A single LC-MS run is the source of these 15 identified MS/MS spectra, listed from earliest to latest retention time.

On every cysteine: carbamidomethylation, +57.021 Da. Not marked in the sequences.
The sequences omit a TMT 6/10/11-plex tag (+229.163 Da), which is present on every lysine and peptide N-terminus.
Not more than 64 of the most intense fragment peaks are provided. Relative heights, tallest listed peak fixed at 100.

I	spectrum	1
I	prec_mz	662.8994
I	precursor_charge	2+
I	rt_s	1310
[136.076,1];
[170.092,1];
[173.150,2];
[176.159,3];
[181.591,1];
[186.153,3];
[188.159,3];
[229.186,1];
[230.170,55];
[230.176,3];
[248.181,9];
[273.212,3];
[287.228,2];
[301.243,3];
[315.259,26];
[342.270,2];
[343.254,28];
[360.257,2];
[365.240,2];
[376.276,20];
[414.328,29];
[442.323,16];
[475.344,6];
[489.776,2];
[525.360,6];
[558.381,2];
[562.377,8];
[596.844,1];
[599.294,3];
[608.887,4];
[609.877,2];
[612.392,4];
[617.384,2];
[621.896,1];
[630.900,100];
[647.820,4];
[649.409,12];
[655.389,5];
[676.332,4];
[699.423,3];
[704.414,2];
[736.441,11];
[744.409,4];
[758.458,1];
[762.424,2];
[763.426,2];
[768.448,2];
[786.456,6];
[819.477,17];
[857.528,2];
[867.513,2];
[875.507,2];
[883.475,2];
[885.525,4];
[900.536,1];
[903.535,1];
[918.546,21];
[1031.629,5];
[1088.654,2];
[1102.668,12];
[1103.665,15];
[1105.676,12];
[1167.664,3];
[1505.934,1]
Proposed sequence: IVM(+15.99)SSSVK
Estimated confidence: 0.99
Bond coverage: 7 of 7 | Organism: Rattus norvegicus | Neutral mass: 1323.784 Da
Peak annotations: 230.170 (tag ion); 315.259 (a1); 343.254 (b1); 376.276 (y1); 414.328 (a2); 442.323 (b2); 475.344 (y2); 525.360 (b3-CH4SO); 562.377 (y3); 612.392 (b4-CH4SO); 630.900 (precursor-CH4SO 2+); 649.409 (y4); 699.423 (b5-CH4SO); 736.441 (y5); 763.426 (b5); 786.456 (b6-CH4SO); 819.477 (y6-CH4SO); 883.475 (y6); 885.525 (b7-CH4SO); 918.546 (y7-CH4SO)

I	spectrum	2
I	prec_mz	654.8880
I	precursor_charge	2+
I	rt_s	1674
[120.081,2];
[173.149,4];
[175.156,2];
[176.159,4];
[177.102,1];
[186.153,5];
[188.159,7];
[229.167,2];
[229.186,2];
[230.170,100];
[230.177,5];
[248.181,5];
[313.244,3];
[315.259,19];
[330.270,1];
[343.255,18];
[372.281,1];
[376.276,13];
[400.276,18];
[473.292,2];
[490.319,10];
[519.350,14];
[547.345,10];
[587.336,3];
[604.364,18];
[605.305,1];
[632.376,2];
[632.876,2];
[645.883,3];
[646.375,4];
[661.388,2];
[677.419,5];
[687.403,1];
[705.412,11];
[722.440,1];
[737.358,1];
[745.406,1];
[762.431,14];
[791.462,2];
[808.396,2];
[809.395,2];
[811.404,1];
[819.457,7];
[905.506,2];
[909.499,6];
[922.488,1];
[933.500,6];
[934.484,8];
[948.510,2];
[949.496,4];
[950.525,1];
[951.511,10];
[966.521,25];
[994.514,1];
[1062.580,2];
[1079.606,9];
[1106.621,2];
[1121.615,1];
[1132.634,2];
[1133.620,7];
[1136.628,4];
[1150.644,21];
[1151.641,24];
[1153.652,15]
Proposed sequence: LGFGTNNK
Estimated confidence: 0.99
Bond coverage: 7 of 7 | Neutral mass: 1307.761 Da
Peak annotations: 120.081 (immonium F); 230.170 (tag ion); 315.259 (a1); 343.255 (b1); 372.281 (a2); 376.276 (y1); 400.276 (b2); 473.292 (y2-NH3); 490.319 (y2); 519.350 (a3); 547.345 (b3); 587.336 (y3-NH3); 604.364 (b4); 645.883 (precursor-H2O 2+); 646.375 (precursor-NH3 2+); 677.419 (a5); 687.403 (b5-H2O); 705.412 (b5); 745.406 (y5-NH3); 762.431 (y5); 791.462 (a6); 819.457 (b6); 905.506 (a7); 909.499 (y6); 933.500 (b7); 948.510 (y7-H2O); 949.496 (y7-NH3); 966.521 (y7)

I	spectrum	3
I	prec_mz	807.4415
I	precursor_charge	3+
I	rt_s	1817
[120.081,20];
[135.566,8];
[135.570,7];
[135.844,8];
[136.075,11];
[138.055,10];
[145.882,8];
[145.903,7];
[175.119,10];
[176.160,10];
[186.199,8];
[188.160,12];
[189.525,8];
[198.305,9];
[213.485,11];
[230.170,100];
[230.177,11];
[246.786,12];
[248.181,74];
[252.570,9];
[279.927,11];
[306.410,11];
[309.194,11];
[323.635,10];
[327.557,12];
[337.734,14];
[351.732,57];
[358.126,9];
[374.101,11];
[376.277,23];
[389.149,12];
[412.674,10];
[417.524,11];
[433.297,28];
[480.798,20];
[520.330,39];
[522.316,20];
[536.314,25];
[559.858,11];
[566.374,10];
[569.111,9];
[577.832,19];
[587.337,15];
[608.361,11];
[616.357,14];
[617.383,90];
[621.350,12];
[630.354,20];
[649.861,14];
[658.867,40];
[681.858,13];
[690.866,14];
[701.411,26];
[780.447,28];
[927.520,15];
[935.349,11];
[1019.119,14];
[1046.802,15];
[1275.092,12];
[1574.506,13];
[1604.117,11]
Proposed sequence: KDM(+15.99)GTQTSGLFYPSGK
Estimated confidence: 0.99
Bond coverage: 8 of 15 | Organism: Rattus norvegicus | Neutral mass: 2419.303 Da
Peak annotations: 120.081 (immonium F); 136.075 (immonium Y); 230.170 (tag ion); 309.194 (y4 2+); 351.732 (b2 2+); 376.277 (y1); 433.297 (y2); 520.330 (y3); 617.383 (y4); 681.858 (b9-H2O 2+); 690.866 (b9 2+); 780.447 (y5); 927.520 (y6)

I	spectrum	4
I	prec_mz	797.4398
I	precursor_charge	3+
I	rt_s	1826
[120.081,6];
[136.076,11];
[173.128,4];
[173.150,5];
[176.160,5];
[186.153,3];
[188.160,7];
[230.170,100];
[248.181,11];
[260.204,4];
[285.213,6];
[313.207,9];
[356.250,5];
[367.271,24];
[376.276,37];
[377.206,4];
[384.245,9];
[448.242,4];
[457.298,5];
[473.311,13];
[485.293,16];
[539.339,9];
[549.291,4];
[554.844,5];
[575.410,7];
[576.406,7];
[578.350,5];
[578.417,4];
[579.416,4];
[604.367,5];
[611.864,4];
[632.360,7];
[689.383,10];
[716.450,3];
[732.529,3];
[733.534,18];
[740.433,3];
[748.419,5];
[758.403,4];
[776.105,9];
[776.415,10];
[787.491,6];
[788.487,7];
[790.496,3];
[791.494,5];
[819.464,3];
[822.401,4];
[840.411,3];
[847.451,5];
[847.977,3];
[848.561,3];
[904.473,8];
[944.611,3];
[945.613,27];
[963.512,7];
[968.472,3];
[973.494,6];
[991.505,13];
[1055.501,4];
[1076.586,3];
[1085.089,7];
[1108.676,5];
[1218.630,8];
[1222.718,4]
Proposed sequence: M(+15.99)ATFGSAGSINYPDKK
Estimated confidence: 0.99
Bond coverage: 15 of 15 | Organism: Rattus norvegicus | Neutral mass: 2389.298 Da
Peak annotations: 120.081 (immonium F); 136.076 (immonium Y); 230.170 (tag ion); 367.271 (y2 2+); 376.276 (y1); 377.206 (b1); 384.245 (b2-CH4SO); 448.242 (b2); 473.311 (y4 2+); 485.293 (b3-CH4SO); 549.291 (b3); 554.844 (y5 2+); 611.864 (y6 2+); 632.360 (b4-CH4SO); 689.383 (b5-CH4SO); 733.534 (y2); 740.433 (y9 2+); 776.105 (precursor-CH4SO 3+); 776.415 (b6-CH4SO); 819.464 (y11 2+); 822.401 (b6-H2O); 840.411 (b6); 847.451 (b7-CH4SO); 847.977 (y12 2+); 848.561 (y3); 904.473 (b8-CH4SO); 945.613 (y4); 968.472 (b8); 991.505 (b9-CH4SO); 1055.501 (b9); 1108.676 (y5); 1218.630 (b11-CH4SO); 1222.718 (y6)

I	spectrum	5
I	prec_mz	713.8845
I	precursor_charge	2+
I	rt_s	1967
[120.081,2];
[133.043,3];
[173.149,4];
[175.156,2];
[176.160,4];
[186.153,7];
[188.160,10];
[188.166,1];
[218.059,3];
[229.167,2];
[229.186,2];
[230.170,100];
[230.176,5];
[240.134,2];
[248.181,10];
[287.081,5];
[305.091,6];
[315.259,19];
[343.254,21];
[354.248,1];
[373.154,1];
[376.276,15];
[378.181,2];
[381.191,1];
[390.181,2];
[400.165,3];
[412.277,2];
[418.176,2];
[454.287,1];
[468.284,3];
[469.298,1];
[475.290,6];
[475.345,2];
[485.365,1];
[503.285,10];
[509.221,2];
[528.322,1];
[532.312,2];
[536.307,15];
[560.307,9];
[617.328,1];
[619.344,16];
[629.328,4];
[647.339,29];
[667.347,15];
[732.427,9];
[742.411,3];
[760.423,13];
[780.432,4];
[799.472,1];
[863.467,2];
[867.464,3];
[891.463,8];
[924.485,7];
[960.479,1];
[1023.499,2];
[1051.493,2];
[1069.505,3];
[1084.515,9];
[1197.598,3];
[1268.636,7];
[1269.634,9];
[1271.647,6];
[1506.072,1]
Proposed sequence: LCGSIMCK
Estimated confidence: 0.99
Bond coverage: 7 of 7 | Organism: Rattus norvegicus | Neutral mass: 1425.754 Da
Peak annotations: 133.043 (immonium C(cam)); 218.059 (int. CG); 230.170 (tag ion); 287.081 (int. CGS-H2O); 305.091 (int. CGS); 315.259 (a1); 343.254 (b1); 376.276 (y1); 418.176 (int. CGSI); 475.290 (a2); 503.285 (b2); 532.312 (a3); 536.307 (y2); 560.307 (b3); 619.344 (a4); 629.328 (b4-H2O); 647.339 (b4); 667.347 (y3); 732.427 (a5); 742.411 (b5-H2O); 760.423 (b5); 780.432 (y4); 863.467 (a6); 867.464 (y5); 891.463 (b6); 924.485 (y6); 1023.499 (a7); 1051.493 (b7); 1084.515 (y7)

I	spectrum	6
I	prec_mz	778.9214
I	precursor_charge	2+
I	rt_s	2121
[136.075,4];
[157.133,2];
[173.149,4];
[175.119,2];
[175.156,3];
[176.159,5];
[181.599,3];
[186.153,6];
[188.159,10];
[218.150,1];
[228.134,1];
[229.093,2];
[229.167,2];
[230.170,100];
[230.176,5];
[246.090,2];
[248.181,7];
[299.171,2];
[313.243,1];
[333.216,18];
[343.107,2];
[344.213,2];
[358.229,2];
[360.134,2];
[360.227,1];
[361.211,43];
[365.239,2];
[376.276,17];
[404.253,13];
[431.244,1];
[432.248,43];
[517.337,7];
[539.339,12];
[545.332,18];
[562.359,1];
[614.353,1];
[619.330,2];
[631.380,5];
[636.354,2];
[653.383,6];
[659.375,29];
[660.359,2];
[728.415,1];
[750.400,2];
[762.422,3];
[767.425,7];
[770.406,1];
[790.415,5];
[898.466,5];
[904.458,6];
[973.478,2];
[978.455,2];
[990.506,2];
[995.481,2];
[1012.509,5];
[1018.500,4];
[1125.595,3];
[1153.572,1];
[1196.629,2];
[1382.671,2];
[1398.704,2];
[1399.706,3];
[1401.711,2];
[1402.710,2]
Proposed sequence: MALNMNNYK
Estimated confidence: 0.99
Bond coverage: 8 of 8 | Organism: Rattus norvegicus | Neutral mass: 1555.828 Da
Peak annotations: 136.075 (immonium Y); 228.134 (int. LN); 229.093 (int. NN); 230.170 (tag ion); 246.090 (int. NM); 299.171 (int. ALN); 333.216 (a1); 360.134 (int. NMN); 361.211 (b1); 376.276 (y1); 404.253 (a2); 432.248 (b2); 517.337 (a3); 539.339 (y2); 545.332 (b3); 631.380 (a4); 636.354 (y3-NH3); 653.383 (y3); 659.375 (b4); 750.400 (y4-NH3); 762.422 (a5); 767.425 (y4); 770.406 (precursor-NH3 2+); 790.415 (b5); 898.466 (y5); 904.458 (b6); 990.506 (a7); 995.481 (y6-NH3); 1012.509 (y6); 1018.500 (b7); 1125.595 (y7); 1196.629 (y8)

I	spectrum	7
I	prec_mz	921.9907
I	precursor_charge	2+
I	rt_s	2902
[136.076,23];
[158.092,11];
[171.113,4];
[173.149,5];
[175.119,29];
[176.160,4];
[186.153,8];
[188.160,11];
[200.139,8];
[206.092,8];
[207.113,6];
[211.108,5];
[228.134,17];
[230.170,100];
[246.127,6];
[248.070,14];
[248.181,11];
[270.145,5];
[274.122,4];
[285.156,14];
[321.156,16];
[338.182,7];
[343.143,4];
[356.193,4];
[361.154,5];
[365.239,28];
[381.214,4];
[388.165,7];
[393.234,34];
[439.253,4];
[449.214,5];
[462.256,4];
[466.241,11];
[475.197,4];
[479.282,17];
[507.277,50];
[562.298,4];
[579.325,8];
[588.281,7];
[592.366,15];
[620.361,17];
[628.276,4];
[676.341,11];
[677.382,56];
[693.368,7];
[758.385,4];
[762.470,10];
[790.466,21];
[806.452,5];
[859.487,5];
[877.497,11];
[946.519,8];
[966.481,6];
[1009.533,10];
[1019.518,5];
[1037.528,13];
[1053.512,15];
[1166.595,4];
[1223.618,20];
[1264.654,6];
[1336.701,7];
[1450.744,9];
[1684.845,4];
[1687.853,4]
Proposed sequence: YNLGISCINLGAYR
Estimated confidence: 0.99
Bond coverage: 12 of 13 | Organism: Rattus norvegicus | Neutral mass: 1841.967 Da
Peak annotations: 136.076 (immonium Y); 158.092 (y1-NH3); 171.113 (int. LG); 175.119 (y1); 200.139 (int. NL-CO); 228.134 (int. NL); 230.170 (tag ion); 246.127 (int. CI-CO); 248.070 (int. SC); 274.122 (int. CI); 285.156 (int. NLG); 321.156 (y2-NH3); 338.182 (y2); 343.143 (int. ISC-H2O); 356.193 (int. NLGA); 361.154 (int. ISC); 365.239 (a1); 388.165 (int. CIN); 393.234 (b1); 449.214 (y4-NH3); 466.241 (y4); 475.197 (int. SCIN); 479.282 (a2); 507.277 (b2); 562.298 (y5-NH3); 579.325 (y5); 592.366 (a3); 620.361 (b3); 676.341 (y6-NH3); 677.382 (b4); 693.368 (y6); 762.470 (a5); 790.466 (b5); 806.452 (y7); 859.487 (b6-H2O); 877.497 (b6); 966.481 (y8); 1009.533 (a7); 1019.518 (b7-H2O); 1037.528 (b7); 1053.512 (y9); 1166.595 (y10); 1223.618 (y11); 1264.654 (b9); 1336.701 (y12); 1450.744 (y13)

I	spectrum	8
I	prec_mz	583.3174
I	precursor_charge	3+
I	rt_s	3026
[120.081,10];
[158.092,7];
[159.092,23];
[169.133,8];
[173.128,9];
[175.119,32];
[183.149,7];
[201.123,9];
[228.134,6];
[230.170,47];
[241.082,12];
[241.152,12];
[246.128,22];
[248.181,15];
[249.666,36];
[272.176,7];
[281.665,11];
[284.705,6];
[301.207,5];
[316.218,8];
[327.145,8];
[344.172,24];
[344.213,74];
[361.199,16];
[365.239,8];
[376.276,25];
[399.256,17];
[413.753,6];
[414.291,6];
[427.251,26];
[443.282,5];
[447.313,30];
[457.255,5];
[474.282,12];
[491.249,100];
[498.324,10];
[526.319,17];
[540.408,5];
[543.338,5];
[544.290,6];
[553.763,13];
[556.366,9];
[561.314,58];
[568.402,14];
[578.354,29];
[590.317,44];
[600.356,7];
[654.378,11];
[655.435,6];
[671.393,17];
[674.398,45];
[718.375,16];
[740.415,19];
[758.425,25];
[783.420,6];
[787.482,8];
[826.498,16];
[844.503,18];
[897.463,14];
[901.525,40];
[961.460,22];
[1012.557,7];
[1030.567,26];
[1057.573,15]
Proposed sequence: NM(+15.99)VQEGGLLSLWR
Estimated confidence: 0.99
Bond coverage: 12 of 12 | Organism: Rattus norvegicus | Neutral mass: 1746.930 Da
Peak annotations: 158.092 (y1-NH3); 159.092 (immonium W); 173.128 (int. LS-CO); 175.119 (y1); 201.123 (int. LS); 228.134 (int. VQ); 230.170 (tag ion); 316.218 (a1); 344.172 (y2-NH3); 344.213 (b1); 361.199 (y2); 413.753 (y7-H2O 2+); 427.251 (b2-CH4SO); 457.255 (y3-NH3); 474.282 (y3); 491.249 (b2); 526.319 (b3-CH4SO); 544.290 (y4-NH3); 561.314 (y4); 590.317 (b3); 654.378 (b4-CH4SO); 674.398 (y5); 718.375 (b4); 783.420 (b5-CH4SO); 787.482 (y6); 826.498 (y7-H2O); 844.503 (y7); 897.463 (b7-CH4SO); 901.525 (y8); 961.460 (b7); 1012.557 (y9-H2O); 1030.567 (y9)

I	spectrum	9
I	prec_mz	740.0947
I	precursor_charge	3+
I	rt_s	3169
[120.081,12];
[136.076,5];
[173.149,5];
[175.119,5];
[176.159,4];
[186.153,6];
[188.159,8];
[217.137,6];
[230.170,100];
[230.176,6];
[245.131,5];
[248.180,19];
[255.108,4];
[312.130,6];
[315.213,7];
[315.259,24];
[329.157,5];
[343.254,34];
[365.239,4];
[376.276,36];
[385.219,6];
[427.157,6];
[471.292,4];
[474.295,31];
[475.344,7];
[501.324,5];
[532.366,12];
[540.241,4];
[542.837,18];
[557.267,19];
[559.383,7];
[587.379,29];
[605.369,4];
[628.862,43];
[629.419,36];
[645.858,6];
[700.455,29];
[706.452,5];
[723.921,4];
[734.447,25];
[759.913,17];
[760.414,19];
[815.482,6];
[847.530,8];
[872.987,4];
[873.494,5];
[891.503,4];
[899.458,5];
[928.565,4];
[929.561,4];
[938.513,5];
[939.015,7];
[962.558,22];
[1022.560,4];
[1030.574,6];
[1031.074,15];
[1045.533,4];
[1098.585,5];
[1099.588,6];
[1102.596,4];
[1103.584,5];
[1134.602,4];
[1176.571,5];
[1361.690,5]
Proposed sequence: IMLFIDGDRIDAPGVK
Estimated confidence: 0.99
Bond coverage: 14 of 15 | Organism: Rattus norvegicus | Neutral mass: 2217.262 Da
Peak annotations: 120.081 (immonium F); 217.137 (int. ML-CO); 230.170 (tag ion); 245.131 (int. ML); 315.213 (y4 2+); 315.259 (a1); 329.157 (int. GDR); 343.254 (b1); 376.276 (y1); 385.219 (int. DRI); 474.295 (b2); 475.344 (y2); 532.366 (y3); 542.837 (y8 2+); 559.383 (a3); 587.379 (b3); 628.862 (y10 2+); 629.419 (y4); 645.858 (b9 2+); 700.455 (y5); 706.452 (a4); 734.447 (b4); 759.913 (b11 2+); 760.414 (b11 2+ isotope); 815.482 (y6); 847.530 (b5); 872.987 (y14 2+); 873.494 (y14 2+ isotope); 928.565 (y7); 929.561 (y7 isotope); 938.513 (y15 2+); 939.015 (y15 2+ isotope); 962.558 (b6); 1134.602 (b8)

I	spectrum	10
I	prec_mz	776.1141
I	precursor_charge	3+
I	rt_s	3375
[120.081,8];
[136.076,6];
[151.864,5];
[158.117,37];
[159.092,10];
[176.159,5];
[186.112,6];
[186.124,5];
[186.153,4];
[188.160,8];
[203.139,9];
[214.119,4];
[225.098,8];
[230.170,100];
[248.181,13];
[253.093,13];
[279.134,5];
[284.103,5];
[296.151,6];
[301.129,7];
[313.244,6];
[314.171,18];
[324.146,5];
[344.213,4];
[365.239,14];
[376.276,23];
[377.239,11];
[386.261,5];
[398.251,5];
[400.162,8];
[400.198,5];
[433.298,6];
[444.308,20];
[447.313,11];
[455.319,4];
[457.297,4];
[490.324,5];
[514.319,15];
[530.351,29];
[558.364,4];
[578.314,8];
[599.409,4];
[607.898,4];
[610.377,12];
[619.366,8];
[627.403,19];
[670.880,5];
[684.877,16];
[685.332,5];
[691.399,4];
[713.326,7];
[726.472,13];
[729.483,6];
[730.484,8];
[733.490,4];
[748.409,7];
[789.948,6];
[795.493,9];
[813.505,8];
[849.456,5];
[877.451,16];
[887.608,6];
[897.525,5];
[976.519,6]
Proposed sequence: NLGIVSVTSTDISSLYAK
Estimated confidence: 0.99
Bond coverage: 10 of 17 | Organism: Rattus norvegicus | Neutral mass: 2325.320 Da
Peak annotations: 136.076 (immonium Y); 230.170 (tag ion); 344.213 (b1); 376.276 (y1); 447.313 (y2); 457.297 (b2); 514.319 (b3); 599.409 (a4); 610.377 (y3); 627.403 (b4); 726.472 (b5); 748.409 (y12-H2O 2+); 795.493 (b6-H2O); 813.505 (b6); 897.525 (y6)

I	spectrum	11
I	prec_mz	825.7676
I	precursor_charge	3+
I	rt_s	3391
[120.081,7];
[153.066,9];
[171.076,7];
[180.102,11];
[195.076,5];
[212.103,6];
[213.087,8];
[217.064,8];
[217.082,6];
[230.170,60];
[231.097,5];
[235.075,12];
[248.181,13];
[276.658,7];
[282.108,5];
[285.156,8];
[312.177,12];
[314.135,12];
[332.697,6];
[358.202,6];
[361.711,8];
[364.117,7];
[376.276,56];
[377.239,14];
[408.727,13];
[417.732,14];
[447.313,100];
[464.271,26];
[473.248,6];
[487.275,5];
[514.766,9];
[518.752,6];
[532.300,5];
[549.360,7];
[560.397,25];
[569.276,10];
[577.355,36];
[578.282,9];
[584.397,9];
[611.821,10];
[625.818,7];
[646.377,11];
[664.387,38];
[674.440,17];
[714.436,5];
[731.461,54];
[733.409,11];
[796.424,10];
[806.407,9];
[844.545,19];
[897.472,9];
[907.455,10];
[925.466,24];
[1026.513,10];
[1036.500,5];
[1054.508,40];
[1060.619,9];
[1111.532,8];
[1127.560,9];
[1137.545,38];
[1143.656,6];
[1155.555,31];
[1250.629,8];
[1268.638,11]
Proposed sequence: FSLSCTETLM(+15.99)SELGNIAK
Estimated confidence: 0.99
Bond coverage: 15 of 17 | Organism: Rattus norvegicus | Neutral mass: 2474.281 Da
Peak annotations: 120.081 (immonium F); 213.087 (int. TE-H2O); 217.064 (int. M(+15.99)S-H2O); 217.082 (int. SE); 230.170 (tag ion); 231.097 (int. TE); 235.075 (int. M(+15.99)S); 285.156 (int. LGN); 364.117 (int. M(+15.99)SE); 376.276 (y1); 377.239 (b1); 447.313 (y2); 464.271 (b2); 549.360 (a3); 560.397 (y3); 577.355 (b3); 646.377 (b4-H2O); 664.387 (b4); 674.440 (y4); 714.436 (y5-NH3); 731.461 (y5); 806.407 (b5-H2O); 844.545 (y6); 897.472 (a6); 907.455 (b6-H2O); 925.466 (b6); 1026.513 (a7); 1036.500 (b7-H2O); 1054.508 (b7); 1060.619 (y8); 1127.560 (a8); 1137.545 (b8-H2O); 1143.656 (y9-CH4SO); 1155.555 (b8); 1250.629 (b9-H2O); 1268.638 (b9)

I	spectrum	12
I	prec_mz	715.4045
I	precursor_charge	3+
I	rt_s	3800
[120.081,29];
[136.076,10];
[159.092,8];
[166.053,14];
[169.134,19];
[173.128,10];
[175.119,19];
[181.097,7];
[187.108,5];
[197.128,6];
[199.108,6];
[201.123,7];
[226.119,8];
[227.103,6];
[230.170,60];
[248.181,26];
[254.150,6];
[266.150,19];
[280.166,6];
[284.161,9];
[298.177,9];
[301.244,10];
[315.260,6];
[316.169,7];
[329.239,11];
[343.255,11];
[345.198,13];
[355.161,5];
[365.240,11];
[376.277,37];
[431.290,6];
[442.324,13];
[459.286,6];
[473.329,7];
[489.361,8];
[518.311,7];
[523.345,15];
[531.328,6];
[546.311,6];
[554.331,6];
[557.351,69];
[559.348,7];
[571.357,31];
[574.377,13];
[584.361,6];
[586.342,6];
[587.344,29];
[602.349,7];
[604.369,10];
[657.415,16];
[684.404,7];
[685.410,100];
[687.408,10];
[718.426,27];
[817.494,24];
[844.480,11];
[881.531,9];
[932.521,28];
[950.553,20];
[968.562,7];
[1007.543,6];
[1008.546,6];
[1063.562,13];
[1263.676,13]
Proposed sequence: VLDQPVSLMDVFPTVVR
Estimated confidence: 0.99
Bond coverage: 12 of 16 | Neutral mass: 2143.192 Da
Peak annotations: 120.081 (immonium F); 169.134 (int. PV-CO); 173.128 (int. SL-CO); 175.119 (y1); 181.097 (int. PT-H2O); 187.108 (int. VS); 197.128 (int. PV); 199.108 (int. PT); 201.123 (int. SL); 226.119 (int. QP); 230.170 (tag ion); 266.150 (int. PVS-H2O); 280.166 (int. PTV-H2O); 284.161 (int. PVS); 298.177 (int. PTV); 301.244 (a1); 329.239 (b1); 442.324 (b2); 554.331 (y5-NH3); 557.351 (b3); 571.357 (y5); 657.415 (a4); 685.410 (b4); 718.426 (y6); 817.494 (y7); 881.531 (b6); 932.521 (y8); 950.553 (b7-H2O); 968.562 (b7); 1063.562 (y9); 1263.676 (y11)

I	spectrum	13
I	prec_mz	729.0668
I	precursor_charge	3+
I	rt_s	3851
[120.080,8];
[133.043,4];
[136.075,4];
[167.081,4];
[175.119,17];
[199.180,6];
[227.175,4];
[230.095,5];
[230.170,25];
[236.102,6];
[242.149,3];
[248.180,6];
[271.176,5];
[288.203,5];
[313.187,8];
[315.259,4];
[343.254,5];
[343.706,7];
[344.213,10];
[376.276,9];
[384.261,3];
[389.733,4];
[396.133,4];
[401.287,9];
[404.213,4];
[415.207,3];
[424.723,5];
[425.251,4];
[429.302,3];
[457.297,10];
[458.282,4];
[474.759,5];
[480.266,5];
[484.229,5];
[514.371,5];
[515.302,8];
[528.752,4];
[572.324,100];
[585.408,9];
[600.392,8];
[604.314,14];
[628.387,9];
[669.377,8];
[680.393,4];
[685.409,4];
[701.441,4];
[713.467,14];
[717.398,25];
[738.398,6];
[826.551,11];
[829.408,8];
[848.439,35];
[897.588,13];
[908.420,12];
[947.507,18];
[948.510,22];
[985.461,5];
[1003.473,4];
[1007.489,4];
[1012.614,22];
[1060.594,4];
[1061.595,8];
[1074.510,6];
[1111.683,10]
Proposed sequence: NLDPCSSAVDALQALLLR
Estimated confidence: 0.99
Bond coverage: 16 of 17 | Organism: Rattus norvegicus | Neutral mass: 2184.179 Da
Peak annotations: 133.043 (immonium C(cam)); 175.119 (y1); 199.180 (int. LL-CO); 227.175 (int. LL); 230.170 (tag ion); 242.149 (int. LQ); 271.176 (y2-NH3); 288.203 (y2); 313.187 (int. ALQ); 344.213 (b1); 384.261 (y3-NH3); 401.287 (y3); 429.302 (a2); 457.297 (b2); 514.371 (y4); 572.324 (b3); 585.408 (y5); 669.377 (b4); 713.467 (y6); 826.551 (y7); 829.408 (b5); 897.588 (y8); 985.461 (b7-H2O); 1003.473 (b7); 1012.614 (y9); 1074.510 (b8); 1111.683 (y10)

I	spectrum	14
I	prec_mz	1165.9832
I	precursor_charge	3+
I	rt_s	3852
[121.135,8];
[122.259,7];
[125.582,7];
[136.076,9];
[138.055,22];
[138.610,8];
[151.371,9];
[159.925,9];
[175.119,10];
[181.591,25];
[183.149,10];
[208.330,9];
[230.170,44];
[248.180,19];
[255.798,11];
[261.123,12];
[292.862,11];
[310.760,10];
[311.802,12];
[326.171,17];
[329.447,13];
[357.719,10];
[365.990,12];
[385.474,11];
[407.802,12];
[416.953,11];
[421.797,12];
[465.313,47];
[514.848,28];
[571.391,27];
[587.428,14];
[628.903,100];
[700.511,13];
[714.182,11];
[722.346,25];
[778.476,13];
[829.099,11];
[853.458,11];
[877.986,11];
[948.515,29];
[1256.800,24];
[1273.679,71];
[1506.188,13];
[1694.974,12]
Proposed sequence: KLAASVLDALDSPGPTLDPLDLLPYSEAR
Estimated confidence: 0.90
Bond coverage: 12 of 28 | Organism: Rattus norvegicus | Neutral mass: 3494.928 Da
Peak annotations: 136.076 (immonium Y); 175.119 (y1); 230.170 (tag ion); 261.123 (int. PY); 326.171 (int. LDP); 421.797 (b4 2+); 465.313 (b5 2+); 514.848 (b6 2+); 571.391 (b7 2+); 587.428 (b1); 628.903 (b8 2+); 700.511 (b2); 722.346 (y6); 778.476 (b11 2+); 948.515 (y8); 1256.800 (b8); 1273.679 (y11)

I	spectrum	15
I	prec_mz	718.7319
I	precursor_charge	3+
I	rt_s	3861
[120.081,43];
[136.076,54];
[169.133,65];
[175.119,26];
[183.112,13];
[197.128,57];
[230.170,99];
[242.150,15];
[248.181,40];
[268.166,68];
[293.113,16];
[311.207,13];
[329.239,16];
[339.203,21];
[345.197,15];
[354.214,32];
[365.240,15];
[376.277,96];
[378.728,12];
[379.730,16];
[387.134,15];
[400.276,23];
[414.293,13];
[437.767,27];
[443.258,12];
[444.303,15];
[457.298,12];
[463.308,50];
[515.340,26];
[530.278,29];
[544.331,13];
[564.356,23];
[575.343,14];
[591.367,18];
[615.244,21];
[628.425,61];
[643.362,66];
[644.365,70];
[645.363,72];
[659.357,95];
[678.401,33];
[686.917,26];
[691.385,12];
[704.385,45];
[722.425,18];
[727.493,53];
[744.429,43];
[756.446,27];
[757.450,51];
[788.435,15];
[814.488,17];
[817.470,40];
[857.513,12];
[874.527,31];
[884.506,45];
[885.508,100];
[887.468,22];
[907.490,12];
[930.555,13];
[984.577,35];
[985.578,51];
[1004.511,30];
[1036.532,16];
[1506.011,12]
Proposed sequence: VSVIVM(+15.99)LVSEAEM(+15.99)EK
Estimated confidence: 0.90
Bond coverage: 6 of 14 | Organism: Rattus norvegicus | Neutral mass: 2153.174 Da
Peak annotations: 230.170 (tag ion); 329.239 (b1); 376.277 (y1); 515.340 (b3); 628.425 (b4); 727.493 (b5); 788.435 (y5-CH4SO); 874.527 (b6); 1004.511 (y7-CH4SO)

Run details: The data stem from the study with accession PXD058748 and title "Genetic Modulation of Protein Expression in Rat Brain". Source organism: Rattus norvegicus. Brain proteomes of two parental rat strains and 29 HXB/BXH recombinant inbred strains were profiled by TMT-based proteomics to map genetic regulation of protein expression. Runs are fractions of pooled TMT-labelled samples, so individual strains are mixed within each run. The sample: material: whole brain. The protease used was trypsin. Fragment spectra were generated by HCD and measured on Orbitrap Fusion.